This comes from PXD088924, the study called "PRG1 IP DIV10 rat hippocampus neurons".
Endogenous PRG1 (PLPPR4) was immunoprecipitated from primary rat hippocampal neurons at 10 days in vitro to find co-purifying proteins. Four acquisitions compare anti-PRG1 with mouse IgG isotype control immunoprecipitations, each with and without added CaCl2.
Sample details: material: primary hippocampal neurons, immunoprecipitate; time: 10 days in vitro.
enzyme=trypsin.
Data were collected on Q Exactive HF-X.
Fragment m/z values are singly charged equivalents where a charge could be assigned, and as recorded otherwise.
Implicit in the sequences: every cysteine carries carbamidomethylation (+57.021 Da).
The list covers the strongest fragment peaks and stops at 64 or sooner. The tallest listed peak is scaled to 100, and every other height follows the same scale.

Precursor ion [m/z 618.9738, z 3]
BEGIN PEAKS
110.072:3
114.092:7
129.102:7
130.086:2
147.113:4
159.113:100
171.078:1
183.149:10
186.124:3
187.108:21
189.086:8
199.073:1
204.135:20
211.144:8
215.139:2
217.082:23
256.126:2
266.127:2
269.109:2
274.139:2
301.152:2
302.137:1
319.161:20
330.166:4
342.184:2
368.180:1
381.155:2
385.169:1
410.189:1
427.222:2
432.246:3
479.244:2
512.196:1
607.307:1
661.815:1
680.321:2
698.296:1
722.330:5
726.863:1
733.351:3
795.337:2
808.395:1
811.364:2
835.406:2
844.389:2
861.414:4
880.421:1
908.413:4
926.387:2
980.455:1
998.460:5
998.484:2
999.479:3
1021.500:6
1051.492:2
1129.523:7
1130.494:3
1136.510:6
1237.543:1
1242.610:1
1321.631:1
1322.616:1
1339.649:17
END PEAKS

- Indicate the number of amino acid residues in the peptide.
  Its length is 16 residues.

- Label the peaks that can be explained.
  159.11 [a_2], 217.08 [int(SE)], 187.11 [b_2], 319.16 [y_3], 204.14 [y_2], 1339.65 [y_11], 183.15 [int(LP-CO)], 211.14 [int(LP)], 189.09 [int(SE-CO)], 129.10 [y_1-H2O], 1129.52 [y_9], 722.33 [int(PIMHQD)], 998.46 [y_8], 147.11 [y_1], 861.41 [y_7], 330.17 [int(SEL)], 432.25 [y_4], 110.07 [H immonium], 733.35 [y_6], 186.12 [y_2-H2O], 479.24 [int(PIMH)], 274.14 [b_3], 301.15 [y_5-NH3++], 130.09 [y_1-NH3], 256.13 [b_3-H2O], 269.11 [int(MH)], 381.16 [int(HQD)], 427.22 [int(SELP)], 266.13 [int(HQ)], 342.18 [int(PIM)], 844.39 [y_7-NH3], 302.14 [y_3-NH3], 512.20 [int(MHQD)], 726.86 [y_12++], 661.82 [y_11-NH3++], 385.17 [b_4-H2O], 199.07 [int(SE-H2O)], 1321.63 [y_11-H2O], 1242.61 [y_10], 980.46 [y_8-H2O], 1322.62 [y_11-NH3]

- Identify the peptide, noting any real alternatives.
  SVSELPIMHQDWLN[Deamidated]GK 0.99

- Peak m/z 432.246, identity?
  That's y_4 at m/z 432.246, in other words the last 4 residues (LNGK), charge 1+.

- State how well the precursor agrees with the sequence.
  The calculated m/z is 618.9733, so the error is +0.7 ppm.

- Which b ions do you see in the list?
  b2 and b3.